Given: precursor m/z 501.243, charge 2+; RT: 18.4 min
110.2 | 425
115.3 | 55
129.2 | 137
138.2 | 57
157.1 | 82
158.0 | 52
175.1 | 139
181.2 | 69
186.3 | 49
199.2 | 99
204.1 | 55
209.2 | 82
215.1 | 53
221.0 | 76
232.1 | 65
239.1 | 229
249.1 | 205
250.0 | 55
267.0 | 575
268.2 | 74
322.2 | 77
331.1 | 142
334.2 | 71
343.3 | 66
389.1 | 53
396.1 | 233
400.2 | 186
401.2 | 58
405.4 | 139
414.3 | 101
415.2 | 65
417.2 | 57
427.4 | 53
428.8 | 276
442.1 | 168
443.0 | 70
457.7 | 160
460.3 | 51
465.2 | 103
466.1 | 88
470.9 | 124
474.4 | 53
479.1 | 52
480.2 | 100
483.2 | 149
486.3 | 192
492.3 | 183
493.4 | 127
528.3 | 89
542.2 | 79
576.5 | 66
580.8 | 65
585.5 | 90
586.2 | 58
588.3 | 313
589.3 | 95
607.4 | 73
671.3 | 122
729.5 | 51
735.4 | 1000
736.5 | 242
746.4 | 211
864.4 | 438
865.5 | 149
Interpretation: HEFGAEVGR
Confidence: 99%
Calculated monoisotopic mass: 1000.4726 Da
Share of listed intensity explained: 52%
Backbone bonds with an ion: 7 of 8
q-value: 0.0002
Protein match: Chaperone protein HtpG (htpG, A9W1H7)
Organism: Methylorubrum extorquens
Neutral mass: 1000.471 Da
Peak identities:
110.2 | 425 "?"
115.3 | 55 "?"
129.2 | 137 "?"
138.2 | 57 "?"
157.1 | 82 "y(1)-H2O"
158.0 | 52 "?"
175.1 | 139 "y(1)"
181.2 | 69 "?"
186.3 | 49 "?"
199.2 | 99 "?"
204.1 | 55 "?"
209.2 | 82 "?"
215.1 | 53 "y(2)-NH3"
221.0 | 76 "?"
232.1 | 65 "y(2)"
239.1 | 229 "a(2)"
249.1 | 205 "b(2)-H2O"
250.0 | 55 "?"
267.0 | 575 "b(2)"
268.2 | 74 "?"
322.2 | 77 "?"
331.1 | 142 "y(3)"
334.2 | 71 "?"
343.3 | 66 "?"
389.1 | 53 "?"
396.1 | 233 "b(3)-H2O"
400.2 | 186 "?"
401.2 | 58 "?"
405.4 | 139 "?"
414.3 | 101 "b(3)"
415.2 | 65 "?"
417.2 | 57 "?"
427.4 | 53 "?"
428.8 | 276 "?"
442.1 | 168 "y(4)-H2O"
443.0 | 70 "?"
457.7 | 160 "?"
460.3 | 51 "y(4)"
465.2 | 103 "?"
466.1 | 88 "?"
470.9 | 124 "?"
474.4 | 53 "?"
479.1 | 52 "?"
480.2 | 100 "?"
483.2 | 149 "?"
486.3 | 192 "?"
492.3 | 183 "precursor-H2O²⁺"
493.4 | 127 "?"
528.3 | 89 "?"
542.2 | 79 "b(5)"
576.5 | 66 "?"
580.8 | 65 "?"
585.5 | 90 "?"
586.2 | 58 "?"
588.3 | 313 "y(6)"
589.3 | 95 "y(6) isotope"
607.4 | 73 "?"
671.3 | 122 "b(6)"
729.5 | 51 "?"
735.4 | 1000 "y(7)"
736.5 | 242 "y(7) isotope"
746.4 | 211 "?"
864.4 | 438 "y(8)"
865.5 | 149 "y(8) isotope"

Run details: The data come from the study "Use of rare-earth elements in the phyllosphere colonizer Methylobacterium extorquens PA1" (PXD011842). Organism(s): Methylorubrum extorquens PA1. Recorded for this sample: strain: PA1; material: bacterial cells. Protease: trypsin. Setup: Orbitrap Fusion, HCD. Fragment m/z values are accurate only to about 0.5.